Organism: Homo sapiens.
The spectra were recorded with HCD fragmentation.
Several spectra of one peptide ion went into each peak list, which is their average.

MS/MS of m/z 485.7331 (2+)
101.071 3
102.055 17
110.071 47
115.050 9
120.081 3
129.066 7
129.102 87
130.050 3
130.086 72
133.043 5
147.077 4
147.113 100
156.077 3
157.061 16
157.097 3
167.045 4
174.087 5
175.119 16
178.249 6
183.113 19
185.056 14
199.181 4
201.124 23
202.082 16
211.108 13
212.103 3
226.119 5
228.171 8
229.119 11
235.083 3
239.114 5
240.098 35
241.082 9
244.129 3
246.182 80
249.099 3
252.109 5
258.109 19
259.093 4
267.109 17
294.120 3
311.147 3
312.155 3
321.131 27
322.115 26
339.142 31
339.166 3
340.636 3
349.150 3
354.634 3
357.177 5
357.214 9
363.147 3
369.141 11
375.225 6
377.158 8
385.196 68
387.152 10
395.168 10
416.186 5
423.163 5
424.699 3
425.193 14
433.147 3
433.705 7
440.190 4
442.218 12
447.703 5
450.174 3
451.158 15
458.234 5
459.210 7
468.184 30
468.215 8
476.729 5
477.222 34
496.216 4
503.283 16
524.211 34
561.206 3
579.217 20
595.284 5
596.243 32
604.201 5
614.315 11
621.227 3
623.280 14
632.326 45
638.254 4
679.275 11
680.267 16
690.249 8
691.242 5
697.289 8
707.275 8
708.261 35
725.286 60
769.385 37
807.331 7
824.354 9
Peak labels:
y1 +K: 147.113
y2 +V: 246.182
y3 +E: 375.225
y4 +Q: 503.283
y5 +E: 632.326
y6 +H: 769.385
y6(2+): 385.196
y7(2+) +N: 442.218
b2 +SN: 202.082
b3 +H: 339.142
b4 +E: 468.184
b5 +Q: 596.243
b6 +E: 725.286
b6(2+): 363.147
b7 +V: 824.354
y1-18: 129.102
y1-17: 130.086
y2-18: 228.171
y3-18: 357.214
y5-18: 614.315
y7-17(2+): 433.705
b2-17: 185.056
b3-18: 321.131
b3-17: 322.115
b4-18: 450.174
b4-17: 451.158
b5-17: 579.217
b6-18: 707.275
b6-17: 708.261
b6-17(2+): 354.634
b7-17: 807.331
a2: 174.087
a3: 311.147
a4: 440.190
a6: 697.289
precursor-18(2+): 476.729
precursor-17(2+): 477.222
internal EV-28: 201.124
internal EV-18: 211.108
internal EV: 229.119
internal HE-28: 239.114
internal EQ-18: 240.098
internal HE-18: 249.099
internal NH: 252.109
internal EQ: 258.109
internal HE: 267.109
internal QEV-18: 339.166
internal QEV: 357.177
internal EQE-18: 369.141
internal HEQ-18: 377.158
internal EQE: 387.152
internal HEQ: 395.168
internal HEQE: 524.211
Imm-Q: 101.071
Imm-E: 102.055
Imm-H: 110.071
Suggested sequence: SNHEQEVK, secure, 99%
Modifications: none; Matched intensity: 82%; Cleavages seen: 7 of 7